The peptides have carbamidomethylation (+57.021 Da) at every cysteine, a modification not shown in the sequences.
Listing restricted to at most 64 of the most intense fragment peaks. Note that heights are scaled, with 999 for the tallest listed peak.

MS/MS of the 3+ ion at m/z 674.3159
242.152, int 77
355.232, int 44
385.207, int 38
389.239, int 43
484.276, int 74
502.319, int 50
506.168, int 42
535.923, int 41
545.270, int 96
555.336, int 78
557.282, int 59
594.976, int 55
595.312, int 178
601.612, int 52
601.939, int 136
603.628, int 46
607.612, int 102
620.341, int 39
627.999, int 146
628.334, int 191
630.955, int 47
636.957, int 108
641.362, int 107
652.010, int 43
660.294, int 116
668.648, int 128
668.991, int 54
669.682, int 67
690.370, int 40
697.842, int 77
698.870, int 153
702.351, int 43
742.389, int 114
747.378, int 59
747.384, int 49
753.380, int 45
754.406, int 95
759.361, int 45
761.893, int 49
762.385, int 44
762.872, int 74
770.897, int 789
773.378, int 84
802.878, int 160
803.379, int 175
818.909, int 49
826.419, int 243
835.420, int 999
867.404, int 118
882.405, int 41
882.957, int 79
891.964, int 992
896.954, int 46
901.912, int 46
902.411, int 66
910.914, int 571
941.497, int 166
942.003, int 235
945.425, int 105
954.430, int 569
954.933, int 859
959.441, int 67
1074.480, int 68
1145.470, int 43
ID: ISSESDSKIDWLDHSSSK [firm, 99%]
Molecular formula: C85H133N23O34; Theoretical neutral mass: 2019.9385 Da; Share of listed intensity explained: 34%; Backbone bonds with an ion: 9 of 17; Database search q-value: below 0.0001
Ions assigned: 954.933: y17++ isotope, 910.914: y16++, 954.430: y17++, 803.379: y14++ isotope, 802.878: y14++, 668.648: p-NH3+++, 867.404: y15++, 660.294: y6, 945.425: y17-H2O++, 607.612: y16+++, 545.270: y5, 773.378: y7, 1074.480: y9, 902.411: y16-NH3++, 901.912: y16-H2O++, 759.361: y13++

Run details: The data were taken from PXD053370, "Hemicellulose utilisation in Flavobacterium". The biological source of the sample is Flavobacterium sp. F52. The sample: strain: DSM2064 (UW101); material: whole cells; medium: minimal A medium with glucose. Cleavage enzyme: trypsin. Spectra from Orbitrap Fusion.